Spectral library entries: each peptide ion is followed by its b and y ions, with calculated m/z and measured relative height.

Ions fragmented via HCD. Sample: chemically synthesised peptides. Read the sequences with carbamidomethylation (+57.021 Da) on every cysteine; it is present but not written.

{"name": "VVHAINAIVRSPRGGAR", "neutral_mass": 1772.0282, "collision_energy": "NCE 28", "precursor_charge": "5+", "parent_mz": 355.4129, "data": {"168.6051": [0.44, "b3^2+"],"175.1190": [2.19, "y1"],"199.1441": [0.36, "b2"],"204.1237": [0.27, "b4^2+"],"246.1561": [0.15, "y2"],"286.1668": [0.50, "y8^3+"],"303.1775": [0.37, "y3"],"307.1801": [1.57, "y6^2+"],"317.6872": [0.31, "b6^2+"],"319.1897": [5.90, "y9^3+"],"336.2030": [9.91, "b3"],"350.6961": [2.47, "y7^2+"],"356.8843": [7.25, "y10^3+"],"358.5575": [0.30, "b10^3+"],"360.1990": [2.13, "y4"],"380.5634": [18.85, "y11^3+"],"407.2401": [7.15, "b4"],"418.5777": [51.56, "y12^3+"],"428.7466": [0.23, "y8^2+"],"456.2724": [21.00, "y13^3+"],"478.2809": [1.07, "y9^2+"],"479.9514": [100.00, "y14^3+"],"516.3001": [0.21, "y5"],"525.6377": [11.00, "y15^3+"],"534.8229": [0.71, "y10^2+"],"570.3414": [0.50, "y11^2+"],"627.3629": [1.53, "y12^2+"],"634.3671": [0.25, "b6"],"683.9049": [0.34, "y13^2+"],"705.4042": [0.25, "b7"],"719.4235": [0.40, "y14^2+"]}}

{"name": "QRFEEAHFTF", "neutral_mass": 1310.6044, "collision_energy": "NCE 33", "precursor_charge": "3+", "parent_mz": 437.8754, "data": {"166.0863": [100.00, "y1"],"267.1339": [10.10, "y2"],"285.1670": [8.54, "b2"],"449.7119": [38.40, "b7^2+"],"523.2462": [6.25, "b8^2+"],"551.2612": [5.00, "y4"],"561.2780": [7.13, "b4"],"573.7700": [5.15, "b9^2+"],"690.3206": [23.34, "b5"],"761.3577": [69.34, "b6"],"898.4166": [12.32, "b7"]}}

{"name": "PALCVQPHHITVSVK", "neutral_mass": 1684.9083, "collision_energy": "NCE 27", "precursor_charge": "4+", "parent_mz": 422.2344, "data": {"147.1128": [20.51, "y1"],"169.0972": [23.80, "b2"],"246.1812": [6.30, "y2"],"282.1812": [18.99, "b3"],"333.2133": [17.88, "y3"],"339.8662": [7.34, "y9^3+"],"385.2027": [1.46, "b10^3+"],"392.2398": [7.59, "y7^2+"],"418.8853": [4.31, "b11^3+"],"432.2816": [16.67, "y4"],"442.2119": [58.50, "b4"],"452.2289": [1.50, "b8^2+"],"460.7693": [30.74, "y8^2+"],"506.6134": [3.62, "y13^3+"],"509.2956": [100.00, "y9^2+"],"520.7584": [16.52, "b9^2+"],"533.3293": [17.42, "y5"],"541.2803": [27.88, "b5"],"573.3250": [1.71, "y10^2+"],"577.3004": [5.31, "b10^2+"],"622.8591": [4.27, "y11^2+"],"627.8242": [4.66, "b11^2+"],"646.4134": [10.80, "y6"],"669.3389": [4.10, "b6"],"702.8745": [11.74, "y12^2+"],"783.4723": [31.18, "y7"],"903.4506": [2.64, "b8"],"920.5312": [3.64, "y8"],"1017.5840": [2.26, "y9"]}}

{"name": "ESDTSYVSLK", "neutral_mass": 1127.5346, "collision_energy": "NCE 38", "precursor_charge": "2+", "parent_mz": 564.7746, "data": {"147.1128": [59.18, "y1"],"217.0819": [25.59, "b2"],"260.1969": [29.30, "y2"],"305.1840": [0.63, "y5^2+"],"332.1089": [1.77, "b3"],"347.2289": [100.00, "y3"],"399.2238": [0.54, "y7^2+"],"433.1565": [0.51, "b4"],"446.2973": [43.75, "y4"],"609.3607": [35.77, "y5"],"696.3926": [45.21, "y6"],"797.4404": [18.24, "y7"],"912.4673": [9.00, "y8"],"999.4993": [4.27, "y9"]}}

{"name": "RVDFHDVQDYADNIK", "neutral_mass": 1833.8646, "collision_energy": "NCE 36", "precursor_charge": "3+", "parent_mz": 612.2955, "data": {"147.1128": [14.55, "y1"],"256.1768": [1.63, "b2"],"260.1969": [5.38, "y2"],"328.1692": [23.03, "b5^2+"],"371.2037": [40.16, "b3"],"374.2398": [8.00, "y3"],"385.6826": [100.00, "b6^2+"],"435.2169": [10.13, "b7^2+"],"489.2667": [6.48, "y4"],"499.2462": [9.78, "b8^2+"],"518.2722": [37.62, "b4"],"556.7596": [41.33, "b9^2+"],"560.3038": [7.56, "y5"],"638.2913": [6.31, "b10^2+"],"655.3311": [10.12, "b5"],"659.3071": [0.54, "y11^2+"],"673.8098": [2.40, "b11^2+"],"723.3672": [7.36, "y6"],"731.3233": [7.41, "b12^2+"],"770.3580": [24.40, "b6"],"788.3448": [0.95, "b13^2+"],"838.3941": [8.58, "y7"],"869.4265": [6.81, "b7"],"966.4527": [3.75, "y8"],"997.4850": [2.22, "b8"],"1065.5211": [2.09, "y9"],"1112.5120": [3.25, "b9"],"1180.5481": [1.69, "y10"],"1461.6393": [0.96, "b12"],"1575.6823": [0.40, "b13"]}}

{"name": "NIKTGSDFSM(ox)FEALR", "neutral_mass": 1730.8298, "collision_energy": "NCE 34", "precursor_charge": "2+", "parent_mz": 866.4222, "data": {"175.1190": [41.75, "y1"],"228.1343": [49.32, "b2"],"288.2030": [7.50, "y2"],"359.2401": [40.33, "y3"],"457.2769": [36.65, "b4"],"488.2827": [7.56, "y4"],"635.3511": [14.11, "y5"],"752.8586": [76.51, "y13^2+"],"782.3865": [14.07, "y6"],"869.4186": [11.08, "y7"],"1016.4870": [29.81, "y8"],"1131.5139": [26.29, "y9"],"1218.5459": [9.57, "y10"],"1275.5674": [62.45, "y11"],"1376.6151": [100.00, "y12"]}}

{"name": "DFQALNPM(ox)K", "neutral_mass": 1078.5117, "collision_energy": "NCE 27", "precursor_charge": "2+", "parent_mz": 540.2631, "data": {"147.1128": [8.36, "y1"],"253.1256": [0.38, "y4^2+"],"263.1026": [40.94, "b2"],"294.1482": [4.96, "y2"],"309.6676": [1.22, "y5^2+"],"391.1612": [27.12, "b3"],"391.2010": [65.48, "y3"],"409.2155": [19.46, "y7^2+"],"462.1983": [35.82, "b4"],"482.7497": [4.04, "y8^2+"],"505.2439": [47.02, "y4"],"575.2824": [9.63, "b5"],"618.3279": [46.44, "y5"],"689.3651": [100.00, "y6"],"786.3781": [0.28, "b7"],"817.4236": [43.68, "y7"],"933.4135": [0.94, "b8"]}}

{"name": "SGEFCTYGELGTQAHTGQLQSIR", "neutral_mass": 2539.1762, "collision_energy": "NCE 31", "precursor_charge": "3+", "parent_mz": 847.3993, "data": {"145.0608": [25.63, "b2"],"175.1190": [42.68, "y1"],"274.1034": [84.28, "b3"],"375.2350": [16.63, "y3"],"421.1718": [31.62, "b4"],"503.2936": [10.10, "y4"],"520.2858": [11.90, "y9^2+"],"616.3777": [11.76, "y5"],"619.8336": [11.29, "y11^2+"],"670.3575": [10.32, "y12^2+"],"698.8682": [37.84, "y13^2+"],"755.4102": [40.72, "y14^2+"],"801.4577": [40.94, "y7"],"819.9315": [15.54, "y15^2+"],"848.4423": [100.00, "y16^2+"],"902.5054": [36.11, "y8"],"929.9739": [75.29, "y17^2+"],"980.4978": [72.80, "y18^2+"],"1039.5643": [41.43, "y9"],"1060.5131": [56.25, "y19^2+"],"1110.6014": [33.20, "y10"],"1134.0474": [15.10, "y20^2+"],"1183.5396": [12.73, "b22^2+"],"1238.6600": [16.21, "y11"],"1396.7291": [14.56, "y13"]}}